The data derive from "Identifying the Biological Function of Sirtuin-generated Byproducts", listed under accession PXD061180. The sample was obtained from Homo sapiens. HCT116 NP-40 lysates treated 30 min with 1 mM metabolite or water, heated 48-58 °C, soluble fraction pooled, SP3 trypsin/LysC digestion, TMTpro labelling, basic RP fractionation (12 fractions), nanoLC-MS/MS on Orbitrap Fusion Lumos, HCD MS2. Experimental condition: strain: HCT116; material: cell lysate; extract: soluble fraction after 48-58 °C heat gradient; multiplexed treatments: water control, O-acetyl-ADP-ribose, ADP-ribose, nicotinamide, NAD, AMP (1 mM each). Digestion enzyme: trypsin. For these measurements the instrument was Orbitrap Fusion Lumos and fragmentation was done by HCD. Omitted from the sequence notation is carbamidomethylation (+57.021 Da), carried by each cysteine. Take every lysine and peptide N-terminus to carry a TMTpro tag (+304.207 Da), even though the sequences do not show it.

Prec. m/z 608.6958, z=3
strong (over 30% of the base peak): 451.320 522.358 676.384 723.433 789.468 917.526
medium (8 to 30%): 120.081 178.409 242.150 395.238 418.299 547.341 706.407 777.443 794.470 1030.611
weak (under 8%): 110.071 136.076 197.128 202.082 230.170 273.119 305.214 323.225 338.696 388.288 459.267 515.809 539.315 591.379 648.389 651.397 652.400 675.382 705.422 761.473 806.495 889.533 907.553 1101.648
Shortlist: {"LEELQLANSAK": 0.99}
Modified residues: only the fixed ones
Molecular formula: C68[13C]14H140N16[15N]4O25
Share of listed intensity explained: 79%
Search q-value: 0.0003
Source protein: Myotubularin (MTM1, Q13496)
Position in protein: 571-581
Marked peaks: 451.320 (y1), 522.358 (y2), 723.433 (y4), 794.470 (y5), 907.553 (y6), 418.299 (b1), 547.341 (b2), 676.384 (b3), 789.468 (b4), 917.526 (b5), 1030.611 (b6), 1101.648 (b7), 591.379 (y3-H2O), 705.422 (y4-H2O), 706.407 (y4-NH3), 777.443 (y5-NH3), 648.389 (a3), 761.473 (a4), 889.533 (a5), 202.082 (NS internal), 242.150 (LQ internal), 273.119 (ANS internal), 305.214 (cleaved tag)